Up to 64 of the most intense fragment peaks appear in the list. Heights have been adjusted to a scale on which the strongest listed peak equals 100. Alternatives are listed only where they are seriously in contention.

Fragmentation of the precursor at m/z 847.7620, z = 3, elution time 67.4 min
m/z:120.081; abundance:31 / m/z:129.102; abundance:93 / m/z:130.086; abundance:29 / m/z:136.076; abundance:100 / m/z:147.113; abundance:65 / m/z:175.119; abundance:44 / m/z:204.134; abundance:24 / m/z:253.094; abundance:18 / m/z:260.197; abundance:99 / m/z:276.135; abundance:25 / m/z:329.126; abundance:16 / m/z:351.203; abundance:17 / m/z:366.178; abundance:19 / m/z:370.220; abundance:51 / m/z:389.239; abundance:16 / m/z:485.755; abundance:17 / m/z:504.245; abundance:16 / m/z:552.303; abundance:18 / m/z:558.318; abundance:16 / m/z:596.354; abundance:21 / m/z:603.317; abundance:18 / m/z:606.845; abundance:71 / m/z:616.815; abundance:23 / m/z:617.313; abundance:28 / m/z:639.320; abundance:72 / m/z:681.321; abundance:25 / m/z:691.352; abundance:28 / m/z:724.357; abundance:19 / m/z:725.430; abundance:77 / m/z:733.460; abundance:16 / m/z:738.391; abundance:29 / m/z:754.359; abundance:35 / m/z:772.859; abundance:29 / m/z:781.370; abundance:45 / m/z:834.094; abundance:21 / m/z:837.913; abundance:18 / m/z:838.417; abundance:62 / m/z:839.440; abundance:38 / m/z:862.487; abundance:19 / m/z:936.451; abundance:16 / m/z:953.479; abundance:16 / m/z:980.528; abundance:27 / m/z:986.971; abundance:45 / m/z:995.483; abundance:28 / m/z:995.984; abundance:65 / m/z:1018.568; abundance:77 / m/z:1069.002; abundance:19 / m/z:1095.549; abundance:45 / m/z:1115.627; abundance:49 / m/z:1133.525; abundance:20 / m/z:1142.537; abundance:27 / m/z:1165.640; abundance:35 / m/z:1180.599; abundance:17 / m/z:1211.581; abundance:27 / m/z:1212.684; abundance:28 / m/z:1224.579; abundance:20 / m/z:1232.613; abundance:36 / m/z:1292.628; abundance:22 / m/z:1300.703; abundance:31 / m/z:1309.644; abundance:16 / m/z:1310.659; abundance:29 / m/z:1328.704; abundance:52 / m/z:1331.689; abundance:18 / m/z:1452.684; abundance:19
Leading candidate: [Carbamyl]-RGLPGDVTNQEVHDLLSDYELK
Estimated confidence: secure
Competing matches: n/a
PTMs: carbamylation on the N-terminus
Elemental formula: C109H173N31O39
Monoisotopic mass: 2540.2507 Da
Bonds covered: 15 of 21
Source protein: Ribonucleoprotein PTB-binding 1 (RAVER1, Q8IY67)
Protein positions: 64-85
Taxon: Homo sapiens
Residues whose order the peaks leave open: R1-L3, P4-D6, Q10-E11, S17-D18
Identified fragments: y(1)-18 at 129.102, y(1)-17 at 130.086, Imm-Y at 136.076, y(1) at 147.113, internal HD at 253.094, y(2) at 260.197, internal EVH at 366.178, b(3) at 370.220, y(3) at 389.239, y(4) at 552.303, y(10)(2+) at 616.815, y(10)(2+)+i at 617.313, b(6) at 639.320, b(7) at 738.391, y(6) at 754.359, b(14)-17(2+) at 772.859, b(14)(2+) at 781.370, b(15)(2+) at 837.913, b(8) at 839.440, b(9)-17 at 936.451, b(9) at 953.479, y(8) at 980.528, b(18)-17(2+) at 986.971, b(18)(2+) at 995.483, b(18)(2+)+i at 995.984, y(9) at 1095.549, y(10) at 1232.613, b(12)-17 at 1292.628, b(12) at 1309.644, y(11) at 1331.689

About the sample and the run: Biological source: Homo sapiens. Conditions of this sample: clinical group: histologically normal; time: adult; material: natural killer cells; extract: basic reversed-phase peptide fractionation; method: basic reversed-phase fractionation, LTQ Orbitrap Elite; fraction: 10. Precursors were fragmented using HCD.